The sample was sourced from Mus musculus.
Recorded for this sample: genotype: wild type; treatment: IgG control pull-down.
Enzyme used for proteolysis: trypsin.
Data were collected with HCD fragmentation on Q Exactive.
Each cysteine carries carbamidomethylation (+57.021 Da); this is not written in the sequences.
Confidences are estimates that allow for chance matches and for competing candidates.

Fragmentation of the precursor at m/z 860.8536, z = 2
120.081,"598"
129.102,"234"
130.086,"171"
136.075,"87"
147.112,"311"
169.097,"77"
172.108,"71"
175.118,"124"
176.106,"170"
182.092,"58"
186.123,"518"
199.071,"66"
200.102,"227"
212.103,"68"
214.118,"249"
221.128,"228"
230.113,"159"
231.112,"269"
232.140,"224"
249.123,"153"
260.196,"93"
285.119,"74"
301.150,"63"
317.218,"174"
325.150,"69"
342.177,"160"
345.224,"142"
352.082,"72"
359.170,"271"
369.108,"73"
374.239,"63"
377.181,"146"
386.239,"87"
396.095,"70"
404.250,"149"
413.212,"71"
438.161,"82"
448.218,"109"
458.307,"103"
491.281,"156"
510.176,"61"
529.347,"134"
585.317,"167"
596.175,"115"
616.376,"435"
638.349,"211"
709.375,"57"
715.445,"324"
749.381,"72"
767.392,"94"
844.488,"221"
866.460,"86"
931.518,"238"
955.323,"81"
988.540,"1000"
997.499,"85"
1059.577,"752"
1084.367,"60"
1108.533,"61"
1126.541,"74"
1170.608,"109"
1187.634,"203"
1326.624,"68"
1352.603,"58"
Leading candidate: NVQAEEMVEFSSGLK with an iron(III) ion in place of three protons (+52.911 Da); the site is not settled - strong
Source protein: ATP synthase F(1) complex subunit alpha, mitochondrial (Atp5f1a, Q03265)
Protein positions: 89-103
Taxon: Mus musculus
Explained peaks:
120.081,"598" Imm-F
129.102,"234" y1-H2O+
130.086,"171" y1-NH3+
136.075,"87" unknown
147.112,"311" y1+
169.097,"77" unknown
172.108,"71" unknown
175.118,"124" unknown
176.106,"170" unknown
182.092,"58" unknown
186.123,"518" a2+
199.071,"66" unknown
200.102,"227" unknown
212.103,"68" unknown
214.118,"249" b2+
221.128,"228" unknown
230.113,"159" unknown
231.112,"269" unknown
232.140,"224" unknown
249.123,"153" unknown
260.196,"93" y2+
285.119,"74" unknown
301.150,"63" unknown
317.218,"174" y3+
325.150,"69" b3-NH3+
342.177,"160" b3+
345.224,"142" unknown
352.082,"72" unknown
359.170,"271" unknown
369.108,"73" unknown
374.239,"63" unknown
377.181,"146" unknown
386.239,"87" y4-H2O+
396.095,"70" unknown
404.250,"149" y4+
413.212,"71" b4+
438.161,"82" unknown
448.218,"109" unknown
458.307,"103" unknown
491.281,"156" y5+
510.176,"61" unknown
529.347,"134" unknown
585.317,"167" unknown
596.175,"115" unknown
616.376,"435" unknown
638.349,"211" y6+
709.375,"57" unknown
715.445,"324" unknown
749.381,"72" y7-H2O+
767.392,"94" y7+
844.488,"221" unknown
866.460,"86" y8+
931.518,"238" unknown
955.323,"81" unknown
988.540,"1000" unknown
997.499,"85" y9+
1059.577,"752" unknown
1084.367,"60" unknown
1108.533,"61" y10-H2O+
1126.541,"74" y10+
1170.608,"109" unknown
1187.634,"203" unknown
1326.624,"68" unknown
1352.603,"58" unknown